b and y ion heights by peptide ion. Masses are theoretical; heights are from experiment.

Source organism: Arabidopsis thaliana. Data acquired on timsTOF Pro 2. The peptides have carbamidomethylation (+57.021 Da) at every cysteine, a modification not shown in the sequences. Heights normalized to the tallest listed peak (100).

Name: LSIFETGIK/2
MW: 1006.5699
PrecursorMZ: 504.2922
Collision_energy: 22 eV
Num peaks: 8
317.218 53 y3
418.266 83 y4
461.276 46 b4
547.309 78 y5
590.318 24 b5
694.377 76 y6
807.461 54 y7
894.493 100 y8

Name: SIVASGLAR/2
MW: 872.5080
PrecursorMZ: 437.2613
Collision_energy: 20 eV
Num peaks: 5
371.229 100 b4
416.262 57 y4
503.294 76 y5
574.331 83 y6
673.399 92 y7

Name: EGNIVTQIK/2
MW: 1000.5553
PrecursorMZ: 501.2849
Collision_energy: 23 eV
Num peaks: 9
301.114 23 b3
388.255 21 y3
414.198 32 b4
489.303 56 y4
588.372 100 y5
701.456 21 y6
815.499 27 y7
855.457 16 b8
872.520 25 y8

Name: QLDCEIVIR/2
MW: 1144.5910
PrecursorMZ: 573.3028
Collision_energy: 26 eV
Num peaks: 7
288.203 89 y2
387.271 92 y3
500.355 80 y4
629.398 84 y5
789.429 51 y6
904.456 45 y7
1017.540 100 y8

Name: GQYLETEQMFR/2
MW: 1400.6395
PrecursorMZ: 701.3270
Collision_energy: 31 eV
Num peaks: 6
349.151 82 b3
581.286 48 y4
710.329 73 y5
811.377 100 y6
940.419 80 y7
1053.503 49 y8

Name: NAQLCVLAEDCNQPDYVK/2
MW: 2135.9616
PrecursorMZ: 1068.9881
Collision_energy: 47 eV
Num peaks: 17
246.181 41 y2
427.230 40 b4
524.271 50 y4
587.261 68 b5
621.324 55 y5
686.329 71 b6
749.383 34 y6
799.413 70 b7
863.426 100 y7
870.450 60 b8
999.493 60 b9
1023.456 44 y8
1138.483 28 y9
1267.526 48 y10
1338.563 38 y11
1451.647 30 y12
1516.652 38 b13

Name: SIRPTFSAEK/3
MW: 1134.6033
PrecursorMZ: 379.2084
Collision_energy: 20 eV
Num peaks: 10
276.155 100 y2
347.193 6 y3
357.224 71 b3
434.225 83 y4
468.251 96 y8^2
524.793 14 y9^2
555.325 81 b5
702.393 59 b6
779.393 49 y7
860.462 73 b8